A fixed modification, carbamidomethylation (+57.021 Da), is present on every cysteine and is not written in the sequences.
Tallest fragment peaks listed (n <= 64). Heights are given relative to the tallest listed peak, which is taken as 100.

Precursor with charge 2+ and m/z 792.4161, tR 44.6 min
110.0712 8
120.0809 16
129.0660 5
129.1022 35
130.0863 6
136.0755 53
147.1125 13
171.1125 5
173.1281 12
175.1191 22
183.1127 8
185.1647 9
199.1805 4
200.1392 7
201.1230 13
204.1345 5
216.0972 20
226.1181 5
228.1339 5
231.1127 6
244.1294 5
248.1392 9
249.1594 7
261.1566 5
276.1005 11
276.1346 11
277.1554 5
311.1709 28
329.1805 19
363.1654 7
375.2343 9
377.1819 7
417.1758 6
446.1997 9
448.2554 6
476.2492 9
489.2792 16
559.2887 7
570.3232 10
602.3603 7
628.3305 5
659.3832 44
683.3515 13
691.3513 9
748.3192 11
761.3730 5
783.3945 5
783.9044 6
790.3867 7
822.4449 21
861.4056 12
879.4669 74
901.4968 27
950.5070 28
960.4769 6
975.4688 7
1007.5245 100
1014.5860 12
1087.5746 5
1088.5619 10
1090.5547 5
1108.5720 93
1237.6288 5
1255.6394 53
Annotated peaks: 175.1191 = y1, 375.2343 = y3, 489.2792 = y4, 602.3603 = y5, 659.3832 = y6, 822.4449 = y7, 879.4669 = y8, 950.5070 = y9, 1007.5245 = y10, 1108.5720 = y11, 1255.6394 = y12, 201.1230 = b2, 329.1805 = b3, 476.2492 = b4, 1090.5547 = y11-18, 1237.6288 = y12-18, 683.3515 = y13-18^2, 183.1127 = b2-18, 311.1709 = b3-18, 559.2887 = b5-18, 173.1281 = a2, 448.2554 = a4, 783.9044 = p-17^2, 129.0660 = internal-GA, 171.1125 = internal-GI, 200.1392 = internal-IN-28, 216.0972 = internal-SQ, 228.1339 = internal-IN, 248.1392 = internal-QF-28, 276.1346 = internal-QF, 363.1654 = internal-SQF, 377.1819 = internal-QFT, 120.0809 = immonium F, 136.0755 = immonium Y
Likeliest peptide: LSQFTGAGYGINSIR [near certain, 99%]
PTMs: none
Monoisotopic mass: 1582.8104 Da
Mass error: +4.6 ppm
Explained intensity: 73%
Backbone bonds with an ion: 12 of 14
Precursor neutral mass: 1582.818 Da

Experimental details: Digestion was done with trypsin.